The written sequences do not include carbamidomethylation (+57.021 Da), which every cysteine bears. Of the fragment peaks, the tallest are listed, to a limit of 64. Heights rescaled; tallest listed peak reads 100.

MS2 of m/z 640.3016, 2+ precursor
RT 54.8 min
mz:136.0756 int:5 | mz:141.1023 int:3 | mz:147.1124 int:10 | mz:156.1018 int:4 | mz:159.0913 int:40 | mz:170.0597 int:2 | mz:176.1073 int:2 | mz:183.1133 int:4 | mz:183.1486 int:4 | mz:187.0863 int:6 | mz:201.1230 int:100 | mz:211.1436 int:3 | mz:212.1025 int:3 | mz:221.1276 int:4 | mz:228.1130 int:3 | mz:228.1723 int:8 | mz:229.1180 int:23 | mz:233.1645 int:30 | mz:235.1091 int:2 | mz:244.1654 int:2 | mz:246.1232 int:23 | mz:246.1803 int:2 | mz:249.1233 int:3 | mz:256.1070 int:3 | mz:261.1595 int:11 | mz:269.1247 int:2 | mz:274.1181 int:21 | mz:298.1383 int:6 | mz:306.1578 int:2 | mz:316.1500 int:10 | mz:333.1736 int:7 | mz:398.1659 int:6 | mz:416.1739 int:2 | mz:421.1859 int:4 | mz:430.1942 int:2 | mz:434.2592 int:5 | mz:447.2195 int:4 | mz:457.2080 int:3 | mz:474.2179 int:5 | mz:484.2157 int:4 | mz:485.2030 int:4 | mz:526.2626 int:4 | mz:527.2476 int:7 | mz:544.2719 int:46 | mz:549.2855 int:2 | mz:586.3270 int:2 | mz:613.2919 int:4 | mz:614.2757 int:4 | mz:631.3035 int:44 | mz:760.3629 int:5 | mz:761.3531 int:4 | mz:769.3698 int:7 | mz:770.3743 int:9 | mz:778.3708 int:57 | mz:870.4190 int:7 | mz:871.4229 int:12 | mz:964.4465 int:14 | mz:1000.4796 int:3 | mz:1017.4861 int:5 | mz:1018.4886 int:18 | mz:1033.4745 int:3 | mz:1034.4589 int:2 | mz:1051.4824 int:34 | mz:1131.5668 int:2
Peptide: DISWFSPNGEK [high, 99%]
Modified residues: none | Calculated monoisotopic mass: 1278.5881 Da | Explained intensity: 73% | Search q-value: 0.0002 | From protein: Neural cell adhesion molecule 1 (NCAM1, P13591)
Explained peaks:
* 147.1124 = y1
* 159.0913 = imm(W)
* 201.1230 = a2
* 212.1025 = int PN
* 229.1180 = b2
* 235.1091 = int FS
* 246.1232 = int SW-CO
* 256.1070 = int SW-H2O
* 269.1247 = int PNG
* 274.1181 = int SW
* 298.1383 = b3-H2O
* 316.1500 = b3
* 333.1736 = y3
* 398.1659 = int PNGE
* 421.1859 = int SWF
* 430.1942 = y4-NH3
* 447.2195 = y4
* 474.2179 = y8-NH3²⁺
* 484.2157 = b4-H2O
* 526.2626 = y5-H2O
* 527.2476 = y5-NH3
* 544.2719 = y5
* 613.2919 = y6-H2O
* 614.2757 = y6-NH3
* 631.3035 = y6
* 760.3629 = y7-H2O
* 778.3708 = y7
* 964.4465 = y8
* 1033.4745 = y9-H2O
* 1034.4589 = y9-NH3
* 1051.4824 = y9

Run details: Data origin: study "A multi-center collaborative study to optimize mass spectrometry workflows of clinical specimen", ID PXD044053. The sample under study is from Homo sapiens. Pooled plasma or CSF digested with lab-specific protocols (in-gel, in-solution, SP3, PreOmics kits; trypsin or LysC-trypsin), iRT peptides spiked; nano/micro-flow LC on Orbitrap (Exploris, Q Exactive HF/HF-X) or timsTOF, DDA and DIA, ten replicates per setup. Protein cleavage by trypsin. Peptides were fragmented with HCD.